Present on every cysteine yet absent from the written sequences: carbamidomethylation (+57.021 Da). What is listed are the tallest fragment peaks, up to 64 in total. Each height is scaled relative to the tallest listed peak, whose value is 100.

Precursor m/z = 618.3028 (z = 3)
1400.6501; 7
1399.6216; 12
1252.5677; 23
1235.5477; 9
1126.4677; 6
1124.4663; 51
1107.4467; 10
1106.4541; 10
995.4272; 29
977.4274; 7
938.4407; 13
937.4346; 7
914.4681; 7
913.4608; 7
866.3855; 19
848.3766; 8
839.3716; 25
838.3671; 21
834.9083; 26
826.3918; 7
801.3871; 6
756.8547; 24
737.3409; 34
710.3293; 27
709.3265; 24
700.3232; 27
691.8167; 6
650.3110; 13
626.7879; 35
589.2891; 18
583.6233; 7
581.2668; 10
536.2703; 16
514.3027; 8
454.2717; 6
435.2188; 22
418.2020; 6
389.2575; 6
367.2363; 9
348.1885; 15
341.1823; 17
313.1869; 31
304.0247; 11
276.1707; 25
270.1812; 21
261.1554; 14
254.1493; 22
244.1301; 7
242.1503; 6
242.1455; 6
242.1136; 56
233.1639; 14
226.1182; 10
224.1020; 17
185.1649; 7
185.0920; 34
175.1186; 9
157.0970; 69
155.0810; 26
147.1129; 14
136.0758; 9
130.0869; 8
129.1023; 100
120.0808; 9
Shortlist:
* SPGVIFKEEESNTSSNK - 0.99
Modifications: none; Formula: C78H125N21O31; Monoisotopic mass: 1851.8850 Da; Precursor error: +0.8 ppm; Share of listed intensity explained: 78%; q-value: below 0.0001; Protein: Multifunctional fusion protein (rpoB, A0ABN0B7Z4); Position in protein: 155-171; Protein's organism: Helicobacter cinaedi; Residues the ladder does not order: none
Assigned peaks: {"120.08": "imm(F)", "129.10": "y1-18", "130.09": "y1-17", "147.11": "y1", "155.08": "internal-PG", "157.10": "a2", "185.09": "b2", "224.10": "b3-18", "242.11": "b3", "244.13": "y2-17", "254.15": "internal-PGV", "261.16": "y2", "270.18": "internal-GVI", "276.17": "internal-FK", "313.19": "a4", "341.18": "b4", "348.19": "y3", "367.24": "internal-PGVI", "389.26": "internal-IFK", "435.22": "y4", "454.27": "b5", "514.30": "internal-PGVIF", "536.27": "y5", "589.29": "y16^3+", "626.79": "y11^2+", "650.31": "y6", "700.32": "y12^2+", "737.34": "y7", "756.85": "y13^2+", "826.39": "y15-17^2+", "834.91": "y15^2+", "848.38": "y8-18", "866.39": "y8", "977.43": "y9-18", "995.43": "y9", "1106.45": "y10-18", "1107.45": "y10-17", "1124.47": "y10", "1235.55": "y11-17", "1252.57": "y11", "1399.62": "y12"}

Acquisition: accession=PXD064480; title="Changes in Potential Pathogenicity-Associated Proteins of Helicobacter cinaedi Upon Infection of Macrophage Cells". The sample was taken from Helicobacter cinaedi CCUG 18818 = ATCC BAA-847. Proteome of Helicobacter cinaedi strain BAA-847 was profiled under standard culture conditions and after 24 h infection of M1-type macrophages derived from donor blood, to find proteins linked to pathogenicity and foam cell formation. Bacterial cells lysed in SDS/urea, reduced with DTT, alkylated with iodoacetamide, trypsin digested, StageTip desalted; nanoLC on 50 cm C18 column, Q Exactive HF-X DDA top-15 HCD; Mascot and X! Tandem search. Recorded for this sample: strain: ATCC BAA-847. Protease for the digest: trypsin.